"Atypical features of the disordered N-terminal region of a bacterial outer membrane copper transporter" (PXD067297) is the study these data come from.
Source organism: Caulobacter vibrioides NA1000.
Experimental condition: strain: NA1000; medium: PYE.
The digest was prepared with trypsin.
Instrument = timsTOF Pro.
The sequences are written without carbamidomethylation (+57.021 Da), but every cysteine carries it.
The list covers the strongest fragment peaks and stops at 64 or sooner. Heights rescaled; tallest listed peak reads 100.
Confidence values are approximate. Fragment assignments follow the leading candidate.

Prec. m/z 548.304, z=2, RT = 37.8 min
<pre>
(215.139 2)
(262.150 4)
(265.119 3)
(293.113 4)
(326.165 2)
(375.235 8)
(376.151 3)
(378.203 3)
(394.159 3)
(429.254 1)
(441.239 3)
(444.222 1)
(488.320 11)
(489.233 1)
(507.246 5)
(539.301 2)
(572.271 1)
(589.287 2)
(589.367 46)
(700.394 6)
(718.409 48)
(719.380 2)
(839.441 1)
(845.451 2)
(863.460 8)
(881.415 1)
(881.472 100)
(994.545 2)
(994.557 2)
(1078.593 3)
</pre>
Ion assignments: y2 262.150; y3 375.235; y4 488.320; y5 589.367; y6 718.409; y7 881.472; y7²⁺ 441.239; y8 994.557; b2 215.139; b3 378.203; b4 507.246; y6-H2O 700.394; y7-H2O 863.460; b4-H2O 489.233; prec-H2O²⁺ 539.301; internal-YE-CO 265.119; internal-YE 293.113; internal-YET-H2O 376.151; internal-YET 394.159
Best match: TLYETLLSR, probability 99%
Elemental formula: C49H82N12O16
Theoretical neutral mass: 1094.5972 Da
Share of listed intensity explained: 93%
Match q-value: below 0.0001
Measured neutral mass: 1094.593 Da